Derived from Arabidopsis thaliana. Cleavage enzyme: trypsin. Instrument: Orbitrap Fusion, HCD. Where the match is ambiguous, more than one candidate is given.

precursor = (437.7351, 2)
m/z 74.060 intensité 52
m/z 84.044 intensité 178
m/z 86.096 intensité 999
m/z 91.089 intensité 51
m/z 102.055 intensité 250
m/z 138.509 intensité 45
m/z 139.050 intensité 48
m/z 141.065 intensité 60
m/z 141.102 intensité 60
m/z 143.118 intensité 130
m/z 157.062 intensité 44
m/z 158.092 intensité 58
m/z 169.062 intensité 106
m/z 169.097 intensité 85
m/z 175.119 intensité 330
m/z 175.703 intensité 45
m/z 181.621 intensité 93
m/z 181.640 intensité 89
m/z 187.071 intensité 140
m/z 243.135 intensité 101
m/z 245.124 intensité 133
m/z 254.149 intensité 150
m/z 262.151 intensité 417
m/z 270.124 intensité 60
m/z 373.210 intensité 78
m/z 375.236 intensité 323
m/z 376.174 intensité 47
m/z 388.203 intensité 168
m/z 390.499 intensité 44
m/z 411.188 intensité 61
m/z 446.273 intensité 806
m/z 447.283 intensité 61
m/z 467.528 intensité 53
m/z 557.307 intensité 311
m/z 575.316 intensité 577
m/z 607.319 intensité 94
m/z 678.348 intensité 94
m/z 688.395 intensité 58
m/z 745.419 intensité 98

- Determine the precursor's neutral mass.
  Neutral mass = 2 × (m/z − 1.00728) = 873.456 Da.

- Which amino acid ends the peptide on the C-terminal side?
  R, that is, arginine.

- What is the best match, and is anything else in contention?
  EGLEAISR [almost certain, 99%]

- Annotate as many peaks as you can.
  84.044 → imm E-H2O
86.096 → imm L/I
102.055 → a1
158.092 → y1-NH3
169.062 → b2-H2O
175.119 → y1
187.071 → b2
243.135 → int. LE
245.124 → y2-NH3
262.151 → y2
373.210 → y7²⁺
375.236 → y3
411.188 → b4-H2O
446.273 → y4
557.307 → y5-H2O
575.316 → y5
688.395 → y6
745.419 → y7

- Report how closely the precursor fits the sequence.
  The m/z calculates to 437.7351, so the error is +0.1 ppm.

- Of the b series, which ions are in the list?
  b2.

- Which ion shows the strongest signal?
  That's imm L/I at m/z 86.096, in other words the immonium ion of leucine or isoleucine.